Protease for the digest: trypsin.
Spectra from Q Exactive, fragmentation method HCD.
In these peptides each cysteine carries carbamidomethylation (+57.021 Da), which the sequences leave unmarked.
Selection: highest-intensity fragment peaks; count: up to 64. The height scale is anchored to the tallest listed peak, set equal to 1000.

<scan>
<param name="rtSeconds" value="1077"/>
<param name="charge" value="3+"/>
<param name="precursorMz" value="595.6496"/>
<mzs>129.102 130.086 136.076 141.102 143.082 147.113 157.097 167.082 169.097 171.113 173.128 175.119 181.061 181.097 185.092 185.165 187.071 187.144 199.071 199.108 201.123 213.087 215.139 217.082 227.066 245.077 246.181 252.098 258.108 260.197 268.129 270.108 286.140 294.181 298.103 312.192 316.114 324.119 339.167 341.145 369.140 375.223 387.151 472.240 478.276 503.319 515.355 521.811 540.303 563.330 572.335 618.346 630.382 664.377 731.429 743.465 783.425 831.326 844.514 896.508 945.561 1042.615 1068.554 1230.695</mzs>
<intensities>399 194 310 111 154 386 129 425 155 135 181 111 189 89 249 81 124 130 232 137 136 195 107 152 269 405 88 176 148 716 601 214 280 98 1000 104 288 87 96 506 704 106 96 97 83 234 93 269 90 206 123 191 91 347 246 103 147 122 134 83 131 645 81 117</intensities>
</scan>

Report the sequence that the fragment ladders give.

Precursor (3+) at m/z 595.6496: neutral mass 1783.927 Da.

y ions read from the C-terminal end; the starting point is water plus a proton (19.018):
y1 147.113: +128.095 = K
y2 260.197: +113.084 = L/I
y3 375.223: +115.026 = D
y4 503.319: +128.096 = K
y5 618.346: +115.027 = D
y6 731.429: +113.083 = L/I
y7 844.514: +113.085 = L/I
y8 945.561: +101.047 = T
y9 1042.615: +97.054 = P
y11 1230.695: +188.080 = a gap that may be G + M, or S + T (this step gives no order)
Final y -> MH+: 554.24 = an unassigned stretch

b series read N-terminus first; origin at a proton (1.007):
b2 245.077: +244.070 = a gap that may be D + E, or M(+15.99) + P (this step gives no order)
b3 316.114: +71.037 = A
b4 387.151: +71.037 = A

b 387.151 plus y 1230.695 differs from the neutral mass plus two protons by 168.10 = a gap that may be A + P (this step gives no order)

Together the steps give (244.070 Da)AA(168.10 Da)(188.080 Da)PTLLDKDLK, with each open stretch written as its mass. L stands for leucine or isoleucine, which have the same mass.

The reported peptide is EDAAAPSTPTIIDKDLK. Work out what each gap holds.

ED weighs 244.070, for the gap of 244.070.
AP weighs 168.090, for the gap of 168.10.
ST weighs 188.080, for the gap of 188.080.
Its calculated mass is 1783.920 Da, and the precursor gives 1783.927.

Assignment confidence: near certain, 99%
Peak assignments:
m/z 147.113: y1+
m/z 260.197: y2+
m/z 375.223: y3+
m/z 503.319: y4+
m/z 618.346: y5+
m/z 731.429: y6+
m/z 844.514: y7+
m/z 945.561: y8+
m/z 1042.615: y9+
m/z 521.811: y9++
m/z 572.335: y10++
m/z 1230.695: y11+
m/z 664.377: y12++
m/z 245.077: b2+
m/z 316.114: b3+
m/z 387.151: b4+
m/z 129.102: y1-H2O+
m/z 130.086: y1-NH3+
m/z 563.330: y10-H2O++
m/z 227.066: b2-H2O+
m/z 298.103: b3-H2O+
m/z 369.140: b4-H2O+
m/z 217.082: a2+
m/z 141.102: internal-AP-CO
m/z 143.082: internal-AA
m/z 157.097: internal-PS-CO
m/z 167.082: internal-PS-H2O
m/z 169.097: internal-AP
m/z 171.113: internal-TP-CO
m/z 181.097: internal-TP-H2O
m/z 185.092: internal-PS
m/z 187.071: internal-DA
m/z 187.144: internal-TI-CO
m/z 199.108: internal-TP
m/z 215.139: internal-TI
m/z 258.108: internal-DAA
m/z 268.129: internal-PST-H2O
m/z 286.140: internal-PST
m/z 294.181: internal-PTI-H2O
m/z 312.192: internal-PTI
m/z 472.240: internal-IDKD
m/z 540.303: internal-PTIID